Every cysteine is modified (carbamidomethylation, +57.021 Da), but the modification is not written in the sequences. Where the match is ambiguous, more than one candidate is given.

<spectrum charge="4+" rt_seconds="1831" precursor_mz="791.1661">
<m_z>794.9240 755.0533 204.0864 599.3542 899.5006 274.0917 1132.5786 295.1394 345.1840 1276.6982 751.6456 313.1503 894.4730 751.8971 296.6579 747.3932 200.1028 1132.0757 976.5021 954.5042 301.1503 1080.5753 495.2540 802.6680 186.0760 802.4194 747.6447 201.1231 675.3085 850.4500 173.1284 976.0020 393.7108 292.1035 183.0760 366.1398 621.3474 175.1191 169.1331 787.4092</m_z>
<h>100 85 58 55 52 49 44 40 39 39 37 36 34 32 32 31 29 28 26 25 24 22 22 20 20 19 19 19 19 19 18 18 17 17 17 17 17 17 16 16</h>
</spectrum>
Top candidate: QATPPPPPLPSQYAQPSQPVTSASLHIHSK
Est. probability: 90%
Runners-up: none
Modifications: none
Molecular formula: C142H221N39O43
Monoisotopic mass: 3160.6305 Da
Error: +1.5 ppm
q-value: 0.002
Observed mass: 3160.635 Da
Cleavage: one end was not made by the enzyme
What each peak is: [(621.3474, "y5"), (1080.5753, "y10"), (1276.6982, "y12"), (794.9240, "y15^2+"), (894.4730, "y17^2+"), (976.0020, "y18^2+"), (1132.0757, "y21^2+"), (755.0533, "y21^3+"), (954.5042, "y27^3+"), (200.1028, "b2"), (301.1503, "b3"), (495.2540, "b5"), (899.5006, "b9"), (183.0760, "b2-NH3"), (173.1284, "int(VT-CO)"), (201.1231, "int(VT)"), (295.1394, "int(PSQ-H2O)"), (313.1503, "int(PSQ)"), (599.3542, "int(PPPPPL)"), (675.3085, "int(PSQYAQ)"), (976.5021, "y18^2+ isotope"), (1132.5786, "y21^2+ isotope")]

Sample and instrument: The peptides result from digestion with trypsin. Method used for fragmentation: HCD.